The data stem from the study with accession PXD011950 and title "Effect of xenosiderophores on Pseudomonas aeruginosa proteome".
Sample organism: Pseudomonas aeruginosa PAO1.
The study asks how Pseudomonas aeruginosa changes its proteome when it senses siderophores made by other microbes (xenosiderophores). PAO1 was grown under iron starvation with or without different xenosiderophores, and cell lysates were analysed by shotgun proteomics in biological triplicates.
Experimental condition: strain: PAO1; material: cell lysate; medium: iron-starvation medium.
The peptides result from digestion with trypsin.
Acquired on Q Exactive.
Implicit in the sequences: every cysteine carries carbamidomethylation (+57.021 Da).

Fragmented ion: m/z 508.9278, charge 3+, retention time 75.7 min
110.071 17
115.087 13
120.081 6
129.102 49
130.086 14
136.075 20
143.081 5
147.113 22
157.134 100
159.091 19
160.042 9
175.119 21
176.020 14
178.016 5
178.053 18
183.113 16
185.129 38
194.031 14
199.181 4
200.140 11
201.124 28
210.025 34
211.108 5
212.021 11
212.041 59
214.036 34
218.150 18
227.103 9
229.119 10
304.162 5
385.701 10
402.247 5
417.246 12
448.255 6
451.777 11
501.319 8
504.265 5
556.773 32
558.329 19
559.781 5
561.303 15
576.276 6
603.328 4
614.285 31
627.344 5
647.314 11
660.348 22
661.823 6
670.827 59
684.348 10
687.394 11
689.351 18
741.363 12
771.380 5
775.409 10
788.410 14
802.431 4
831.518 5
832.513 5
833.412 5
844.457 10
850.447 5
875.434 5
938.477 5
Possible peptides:
1. ALLDSSYKYHEAK (confidence 99%)
PTMs: none
Calculated monoisotopic mass: 1523.7620 Da
Share of listed intensity explained: 47%
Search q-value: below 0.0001
From protein: Dihydrolipoyl dehydrogenase (lpdG, Q9I3D1)
Taxon: Pseudomonas aeruginosa
Neutral mass: 1523.762 Da
Order taken from the database: A1-L2, Y9-E11
Explained peaks: 110.071 [immonium H] | 129.102 [y_1-H2O] | 130.086 [y_1-NH3] | 136.075 [immonium Y] | 147.113 [y_1] | 157.134 [a_2] | 185.129 [b_2] | 200.140 [y_2-H2O] | 201.124 [y_2-NH3] | 218.150 [y_2] | 229.119 [int(LD)] | 556.773 [y_9^2] | 614.285 [y_10^2] | 647.314 [y_5] | 661.823 [y_11-H2O^2] | 670.827 [y_11^2] | 775.409 [y_6] | 938.477 [y_7]